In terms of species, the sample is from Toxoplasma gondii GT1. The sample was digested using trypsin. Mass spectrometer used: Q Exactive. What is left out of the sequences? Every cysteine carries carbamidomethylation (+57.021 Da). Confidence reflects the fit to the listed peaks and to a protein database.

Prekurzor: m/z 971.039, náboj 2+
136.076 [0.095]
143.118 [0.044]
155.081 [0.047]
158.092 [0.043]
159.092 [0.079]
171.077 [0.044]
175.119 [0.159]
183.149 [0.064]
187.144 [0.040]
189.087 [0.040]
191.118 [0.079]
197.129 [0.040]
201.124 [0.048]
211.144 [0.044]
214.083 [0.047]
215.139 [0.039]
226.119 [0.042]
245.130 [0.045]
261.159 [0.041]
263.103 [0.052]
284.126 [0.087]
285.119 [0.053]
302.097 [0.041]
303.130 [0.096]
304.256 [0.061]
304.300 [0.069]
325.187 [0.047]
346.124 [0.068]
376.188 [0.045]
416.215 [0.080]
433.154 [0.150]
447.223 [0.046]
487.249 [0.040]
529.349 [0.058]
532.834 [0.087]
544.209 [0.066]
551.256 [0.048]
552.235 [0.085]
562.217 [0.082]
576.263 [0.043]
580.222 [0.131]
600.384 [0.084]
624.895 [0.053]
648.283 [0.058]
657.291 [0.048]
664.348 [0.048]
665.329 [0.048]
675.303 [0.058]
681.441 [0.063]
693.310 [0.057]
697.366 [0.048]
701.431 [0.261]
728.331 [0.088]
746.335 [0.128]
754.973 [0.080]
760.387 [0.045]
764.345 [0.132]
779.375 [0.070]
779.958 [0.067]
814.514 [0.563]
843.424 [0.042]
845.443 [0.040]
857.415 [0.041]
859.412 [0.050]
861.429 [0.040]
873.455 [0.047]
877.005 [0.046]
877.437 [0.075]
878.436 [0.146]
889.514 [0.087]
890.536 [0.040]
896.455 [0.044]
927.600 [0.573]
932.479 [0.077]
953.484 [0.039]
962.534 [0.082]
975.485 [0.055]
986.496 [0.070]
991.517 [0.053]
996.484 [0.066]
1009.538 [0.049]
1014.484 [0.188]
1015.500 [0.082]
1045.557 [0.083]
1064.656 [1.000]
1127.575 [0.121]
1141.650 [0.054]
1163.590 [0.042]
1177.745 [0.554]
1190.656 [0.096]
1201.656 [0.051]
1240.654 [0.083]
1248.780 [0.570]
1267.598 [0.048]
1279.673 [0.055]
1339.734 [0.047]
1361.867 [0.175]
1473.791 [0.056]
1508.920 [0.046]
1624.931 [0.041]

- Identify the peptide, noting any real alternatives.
  1) STEDFLALHILTAQLIR (prob. 0.99)

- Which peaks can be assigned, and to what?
  158.09 y1-NH3; 171.08 b2-H2O; 175.12 y1; 187.14 LT-CO internal; 189.09 b2; 197.13 LT-H2O internal; 215.14 LT internal; 261.16 FL internal; 263.10 DF internal; 346.12 TED internal; 376.19 DFL internal; 433.15 b4; 447.22 DFLA internal; 529.35 y4; 532.83 y9(2+); 552.24 a5; 562.22 b5-H2O; 580.22 b5; 600.38 y5; 624.90 y11(2+); 675.30 b6-H2O; 681.44 y12(2+); 693.31 b6; 701.43 y6; 746.34 b7-H2O; 754.97 y13(2+); 764.35 b7; 814.51 y7; 859.41 b8-H2O; 877.01 y15(2+); 877.44 b8; 927.60 y8; 962.53 parent-NH3(2+); 986.50 a9; 996.48 b9-H2O; 1014.48 b9; 1064.66 y9; 1127.58 b10; 1177.75 y10; 1240.65 b11; 1248.78 y11; 1361.87 y12; 1508.92 y13